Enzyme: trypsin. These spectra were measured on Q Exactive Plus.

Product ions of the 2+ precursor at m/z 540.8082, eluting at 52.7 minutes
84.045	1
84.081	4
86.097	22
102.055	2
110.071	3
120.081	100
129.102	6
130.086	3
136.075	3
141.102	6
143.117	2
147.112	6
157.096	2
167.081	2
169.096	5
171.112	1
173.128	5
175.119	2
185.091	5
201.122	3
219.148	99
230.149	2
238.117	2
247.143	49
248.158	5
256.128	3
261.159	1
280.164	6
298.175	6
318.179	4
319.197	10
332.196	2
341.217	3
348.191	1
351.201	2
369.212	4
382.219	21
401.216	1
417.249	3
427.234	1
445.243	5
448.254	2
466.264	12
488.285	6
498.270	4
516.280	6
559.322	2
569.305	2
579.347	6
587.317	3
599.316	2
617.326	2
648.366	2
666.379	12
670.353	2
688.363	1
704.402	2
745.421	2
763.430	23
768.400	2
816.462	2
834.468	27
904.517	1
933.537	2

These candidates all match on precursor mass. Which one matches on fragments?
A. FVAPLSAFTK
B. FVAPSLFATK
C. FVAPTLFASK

Answer B: FVAPSLFATK.

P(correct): 0.99
Assignments: Imm-K-NH3 = 84.08, Imm-L/I = 86.10, Imm-F = 120.08, y(1)-H2O = 129.10, y(1)-NH3 = 130.09, internal AP-CO = 141.10, internal VA-CO = 143.12, y(1) = 147.11, internal PS-CO = 157.10, internal PS-H2O = 167.08, internal AP = 169.10, internal VA = 171.11, internal SL-CO = 173.13, internal PS = 185.09, internal SL = 201.12, a(2) = 219.15, y(2)-H2O = 230.15, internal APS-H2O = 238.12, b(2) = 247.14, y(2) = 248.16, internal APS = 256.13, internal LF = 261.16, internal PSL-H2O = 280.16, internal PSL = 298.18, b(3) = 318.18, y(3) = 319.20, internal LFA = 332.20, internal SLF = 348.19, internal APSL = 369.21, y(7)(2+) = 382.22, internal PSLF = 445.24, y(4)-H2O = 448.25, y(4) = 466.26, internal PSLFA = 516.28, y(5) = 579.35, internal PSLFAT = 617.33, y(6)-H2O = 648.37, y(6) = 666.38, y(7)-H2O = 745.42, y(7) = 763.43, y(8)-H2O = 816.46, y(8) = 834.47, y(9) = 933.54